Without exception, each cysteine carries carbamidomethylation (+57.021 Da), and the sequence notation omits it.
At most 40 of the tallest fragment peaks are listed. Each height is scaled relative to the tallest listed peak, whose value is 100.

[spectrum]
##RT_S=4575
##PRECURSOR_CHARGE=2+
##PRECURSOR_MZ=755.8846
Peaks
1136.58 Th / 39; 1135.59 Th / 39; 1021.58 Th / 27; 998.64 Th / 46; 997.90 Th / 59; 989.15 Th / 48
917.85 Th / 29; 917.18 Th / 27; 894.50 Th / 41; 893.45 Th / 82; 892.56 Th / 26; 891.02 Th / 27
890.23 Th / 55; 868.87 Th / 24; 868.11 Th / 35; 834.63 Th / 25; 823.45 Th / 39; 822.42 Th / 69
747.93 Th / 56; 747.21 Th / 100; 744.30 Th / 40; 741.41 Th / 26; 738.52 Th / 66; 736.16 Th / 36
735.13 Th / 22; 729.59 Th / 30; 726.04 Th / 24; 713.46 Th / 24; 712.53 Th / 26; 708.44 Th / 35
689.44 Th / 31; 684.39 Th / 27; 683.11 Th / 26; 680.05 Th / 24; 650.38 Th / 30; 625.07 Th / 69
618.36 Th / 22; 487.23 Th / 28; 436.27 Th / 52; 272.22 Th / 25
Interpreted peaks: 272.22 -> y2-NH3, 436.27 -> y3, 618.36 -> b5, 625.07 -> y11^2, 650.38 -> y5, 689.44 -> b6, 747.21 -> prec-H2O^2, 822.42 -> y7, 823.45 -> y7 isotope, 893.45 -> y8, 894.50 -> y8 isotope, 1021.58 -> y9, 1135.59 -> y10
Candidate sequences: {"YVINQAGDTIFNR": 0.99}
Modified residues: none; Formula: C67H103N19O21; Calculated monoisotopic mass: 1509.7576 Da; Precursor mass error: -1.9 ppm; Explained intensity: 40%; Cleavages seen: 7 of 12; Order taken from the database: Y1-V2, G7-D8, T9-I10, F11-R13

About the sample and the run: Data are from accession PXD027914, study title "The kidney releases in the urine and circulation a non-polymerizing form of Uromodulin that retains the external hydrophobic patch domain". Sampled organism(s): Homo sapiens. Recorded for this sample: method: Orbitrap Fusion Lumos, trypsin digest, CID. The digesting enzyme was trypsin. MS/MS fragmentation: CID. Fragment masses are of low resolution, good to about 0.5 m/z.